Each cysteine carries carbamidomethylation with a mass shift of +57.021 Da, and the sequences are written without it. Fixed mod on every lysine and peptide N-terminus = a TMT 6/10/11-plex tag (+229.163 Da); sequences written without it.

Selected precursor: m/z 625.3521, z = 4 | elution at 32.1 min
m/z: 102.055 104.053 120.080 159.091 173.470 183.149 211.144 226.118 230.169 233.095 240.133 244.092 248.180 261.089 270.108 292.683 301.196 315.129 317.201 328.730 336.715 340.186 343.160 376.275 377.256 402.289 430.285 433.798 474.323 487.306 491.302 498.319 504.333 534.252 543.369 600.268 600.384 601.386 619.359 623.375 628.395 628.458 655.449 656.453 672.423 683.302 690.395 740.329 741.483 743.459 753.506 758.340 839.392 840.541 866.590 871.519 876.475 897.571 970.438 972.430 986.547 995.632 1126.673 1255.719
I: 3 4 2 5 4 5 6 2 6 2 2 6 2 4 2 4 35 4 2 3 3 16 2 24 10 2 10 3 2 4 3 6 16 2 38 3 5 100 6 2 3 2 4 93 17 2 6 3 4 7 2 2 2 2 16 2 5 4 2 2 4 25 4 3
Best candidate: SIILPLEMEGTVDQAAPQK, near certain, 99%
Modifications: only the fixed ones; Calculated mass: 2497.3868 Da; Explained intensity: 83%; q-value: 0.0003; From protein: Ubiquitin-like modifier-activating enzyme ATG7 (CTHT_0052280, G0SDM2); Taxon: Chaetomium thermophilum; Precursor neutral mass: 2497.379 Da; Stretches of unproven order: G10-V12
Labelled peaks: y3 (601.386), b4 (656.453), b3 (543.369), y3++ (301.196), b7 (995.632), y1 (376.275), y4 (672.423), y2 (504.333), b6 (866.590), internal-PLE (340.186), b2 (430.285), y5 (743.459), internal-LP (211.144), whole tag (230.169), internal-DQ (244.092), internal-LP-CO (183.149), internal-EM (261.089), imm(M) (104.053), y2-NH3 (487.306), b8 (1126.673), y7 (986.547), y3-NH3++ (292.683), internal-DQA (315.129), internal-PLEME (600.268), b9 (1255.719), y4++ (336.715), imm(E) (102.055), a4 (628.458), internal-PQ (226.118), internal-VDQ (343.160), internal-EM-CO (233.095), b5 (753.506), b1 (317.201), y6 (871.519), a2 (402.289), internal-AAP (240.133)

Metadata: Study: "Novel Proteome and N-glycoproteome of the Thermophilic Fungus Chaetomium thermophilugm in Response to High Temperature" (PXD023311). The sample was sourced from Thermochaetoides thermophila. Recorded for this sample: strain: CGMCC 3.17990; material: mycelium; medium: CCM medium; time: 3 days growth; temperature: 30, 50 and 55 °C mixed in one TMT set; fraction: 1. Protein cleavage by trypsin. Fragment spectra were generated by HCD and measured on Q Exactive Plus.